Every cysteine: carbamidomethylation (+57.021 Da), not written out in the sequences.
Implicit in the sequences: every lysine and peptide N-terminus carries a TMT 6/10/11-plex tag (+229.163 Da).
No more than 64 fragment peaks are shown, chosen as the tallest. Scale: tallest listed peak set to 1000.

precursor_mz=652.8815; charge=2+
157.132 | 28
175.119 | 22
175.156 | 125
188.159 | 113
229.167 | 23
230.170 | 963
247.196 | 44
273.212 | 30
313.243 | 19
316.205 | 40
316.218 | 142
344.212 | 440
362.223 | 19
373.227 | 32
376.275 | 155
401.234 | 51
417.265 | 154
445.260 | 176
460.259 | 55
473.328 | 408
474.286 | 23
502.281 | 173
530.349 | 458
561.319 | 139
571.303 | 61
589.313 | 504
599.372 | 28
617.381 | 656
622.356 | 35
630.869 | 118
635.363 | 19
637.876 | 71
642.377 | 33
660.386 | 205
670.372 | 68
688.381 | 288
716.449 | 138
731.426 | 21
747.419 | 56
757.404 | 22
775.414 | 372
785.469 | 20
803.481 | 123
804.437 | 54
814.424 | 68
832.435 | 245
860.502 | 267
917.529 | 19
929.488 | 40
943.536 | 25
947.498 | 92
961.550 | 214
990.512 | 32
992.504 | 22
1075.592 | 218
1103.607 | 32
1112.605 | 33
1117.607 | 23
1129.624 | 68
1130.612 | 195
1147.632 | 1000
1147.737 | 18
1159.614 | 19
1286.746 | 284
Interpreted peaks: y1+ +K (376.275), y2+ +P (473.328), y3+ +G (530.349), y4+ +S (617.381), y5+ +V (716.449), y6+ +S (803.481), y7+ +G (860.502), y8+ +T (961.550), b1+ +N (344.212), b2+ +T (445.260), b3+ +G (502.281), b4+ +S (589.313), b5+ +V (688.381), b6+ +S (775.414), b7+ +G (832.435), b8+ +P (929.488), y4-H2O+ (599.372), y6-H2O+ (785.469), y8-H2O+ (943.536), b4-H2O+ (571.303), b5-H2O+ (670.372), b6-H2O+ (757.404), b7-H2O+ (814.424), a1+ (316.218), a2+ (417.265), a3+ (474.286), a4+ (561.319), a5+ (660.386), a6+ (747.419), a7+ (804.437), intact tag (230.170)
Proposed sequence: NTGSVSGPK
Estimated confidence: 99%
Also possible: none close
Formula: C50[13C]8H99N13[15N]2O18
Theoretical neutral mass: 1303.7502 Da
Precursor mass error: -1.3 ppm
Matched intensity: 69%
Backbone bonds with an ion: 8 of 8
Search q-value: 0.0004
Protein: Solute carrier family 12 member 1 (Slc12a1, P55014)
Protein's organism: Mus musculus
Stretches of unproven order: none

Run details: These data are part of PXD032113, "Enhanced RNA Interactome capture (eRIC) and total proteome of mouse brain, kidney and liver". Sample: Mus musculus. Organ cryosections UV-crosslinked (254 nm) or not, lysed, poly(A) RNPs captured on LNA2.T beads and RNase-eluted; SP3 digestion, TMT10plex labelling, high-pH fractionation; nano-LC C18 on Orbitrap Fusion Lumos, positive DDA. Conditions of this sample: strain: C57BL/6J; genotype: wild type. Cleaved with trypsin. Measured on Orbitrap Fusion Lumos.